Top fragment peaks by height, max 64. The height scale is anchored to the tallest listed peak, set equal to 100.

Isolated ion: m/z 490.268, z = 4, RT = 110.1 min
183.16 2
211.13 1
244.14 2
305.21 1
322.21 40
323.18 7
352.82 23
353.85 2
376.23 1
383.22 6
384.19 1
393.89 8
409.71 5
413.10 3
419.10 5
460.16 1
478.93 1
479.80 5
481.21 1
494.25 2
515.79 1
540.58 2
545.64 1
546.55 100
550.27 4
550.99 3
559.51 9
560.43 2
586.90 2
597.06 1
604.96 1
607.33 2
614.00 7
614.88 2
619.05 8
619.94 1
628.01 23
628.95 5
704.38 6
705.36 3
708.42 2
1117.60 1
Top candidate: (+229.16)-RLTADMISHPLGDFR
Certainty: very strong, 99%
Molecular formula: C83[13C]4H141N24[15N]O24S
Theoretical neutral mass: 1957.0407 Da
Cleavages seen: 6 of 14
Taxon: Homo sapiens
Order taken from the database: R1-D5, M6-S8, G12-D13, F14-R15
Annotation: y2 = 322.21 | y4 = 494.25 | y5 = 607.33 | y6 = 704.38 | y6^2+ = 352.82 | y10^2+ = 586.90 | b5^2+ = 393.89 | b8 = 1117.60 | b8^2+ = 559.51 | b9^2+ = 628.01 | b13^3+ = 546.55 | b8-H2O^2+ = 550.27 | b9-H2O^2+ = 619.05 | y6 isotope = 705.36

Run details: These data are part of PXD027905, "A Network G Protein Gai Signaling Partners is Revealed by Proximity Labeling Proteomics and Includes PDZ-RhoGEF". The origin of the sample is Homo sapiens. The proteins were cleaved with trypsin. Peptides were fragmented with CID and the spectra were recorded on Orbitrap Fusion. Fragment m/z values are accurate only to about 0.5.